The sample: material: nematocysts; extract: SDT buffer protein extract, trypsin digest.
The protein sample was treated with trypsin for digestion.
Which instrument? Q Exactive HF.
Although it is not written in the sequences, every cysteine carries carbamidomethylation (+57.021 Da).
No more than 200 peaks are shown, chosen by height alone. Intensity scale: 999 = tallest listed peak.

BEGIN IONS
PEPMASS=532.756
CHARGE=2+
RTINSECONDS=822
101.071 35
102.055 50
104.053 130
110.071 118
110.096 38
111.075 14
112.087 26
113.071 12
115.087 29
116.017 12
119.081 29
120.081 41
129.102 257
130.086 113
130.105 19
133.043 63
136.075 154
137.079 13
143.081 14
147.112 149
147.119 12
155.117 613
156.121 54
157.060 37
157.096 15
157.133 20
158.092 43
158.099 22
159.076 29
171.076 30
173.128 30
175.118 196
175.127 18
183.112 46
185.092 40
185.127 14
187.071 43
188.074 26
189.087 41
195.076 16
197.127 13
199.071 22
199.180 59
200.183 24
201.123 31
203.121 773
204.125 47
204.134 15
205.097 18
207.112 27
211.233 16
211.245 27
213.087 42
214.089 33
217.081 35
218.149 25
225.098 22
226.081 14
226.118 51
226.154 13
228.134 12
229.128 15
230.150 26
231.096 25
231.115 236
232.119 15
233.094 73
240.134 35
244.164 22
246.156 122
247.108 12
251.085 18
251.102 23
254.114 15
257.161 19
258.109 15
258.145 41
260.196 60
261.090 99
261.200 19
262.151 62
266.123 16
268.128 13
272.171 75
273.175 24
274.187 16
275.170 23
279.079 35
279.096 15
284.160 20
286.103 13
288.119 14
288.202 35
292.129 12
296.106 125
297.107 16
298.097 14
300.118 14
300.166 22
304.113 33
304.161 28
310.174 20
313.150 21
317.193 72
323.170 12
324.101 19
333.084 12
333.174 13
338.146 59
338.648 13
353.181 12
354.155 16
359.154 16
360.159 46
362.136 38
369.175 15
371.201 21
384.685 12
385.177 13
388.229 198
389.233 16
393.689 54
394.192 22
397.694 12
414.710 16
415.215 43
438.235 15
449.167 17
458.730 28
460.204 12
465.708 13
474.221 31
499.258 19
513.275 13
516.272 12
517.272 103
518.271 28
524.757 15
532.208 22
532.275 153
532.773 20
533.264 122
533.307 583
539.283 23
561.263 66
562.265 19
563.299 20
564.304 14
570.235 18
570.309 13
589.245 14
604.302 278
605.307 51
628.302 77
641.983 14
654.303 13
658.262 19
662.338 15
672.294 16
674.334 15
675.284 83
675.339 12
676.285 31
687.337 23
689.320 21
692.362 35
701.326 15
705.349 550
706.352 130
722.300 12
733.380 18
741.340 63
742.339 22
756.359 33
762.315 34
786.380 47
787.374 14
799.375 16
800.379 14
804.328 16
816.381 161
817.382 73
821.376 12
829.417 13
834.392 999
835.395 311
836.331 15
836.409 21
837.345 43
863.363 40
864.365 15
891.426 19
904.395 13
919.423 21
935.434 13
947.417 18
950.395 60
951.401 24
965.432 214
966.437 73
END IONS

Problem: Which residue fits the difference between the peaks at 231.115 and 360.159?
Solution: Gap: 129.044 | Match: glutamate (E) | Residue mass: 129.043

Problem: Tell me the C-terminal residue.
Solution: R, arginine.

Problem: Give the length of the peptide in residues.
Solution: The peptide has 10 residues.

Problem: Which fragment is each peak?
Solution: 834.39 y8+; 203.12 a2+; 705.35 y7+; 835.40 y8+ isotope; 604.30 y6+; 231.12 b2+; 965.43 y9+; 388.23 y4+; 175.12 y1+; 816.38 y8-H2O+; 104.05 immonium M; 706.35 y7+ isotope; 246.16 y2+; 517.27 y5+; 261.09 ME internal; 817.38 y8-H2O+ isotope; 966.44 y9+ isotope; 233.09 ME-CO internal; 317.19 y3+; 605.31 y6+ isotope; 102.06 immonium E; 204.13 a2+ isotope; 360.16 b3+; 158.09 y1-NH3+; 213.09 ET-H2O internal; 189.09 TS internal; 362.14 MET internal; 217.08 SE internal; 171.08 TS-H2O internal; 115.09 AA-CO internal; 518.27 y5+ isotope; 112.09 immonium R-NH3; 231.10 ET internal; 687.34 y7-H2O+; 199.07 SE-H2O internal; 300.17 y3-NH3+; 371.20 y4-NH3+; 499.26 y5-H2O+; 947.42 y9-H2O+; 449.17 METS internal; 359.15 SEAA internal; 389.23 y4+ isotope; 229.13 y2-NH3+; 232.12 b2+ isotope; 288.12 SEA internal; 143.08 AA internal; 353.18 y7++

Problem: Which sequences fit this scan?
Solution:
1. VMETSEAAAR - 0.99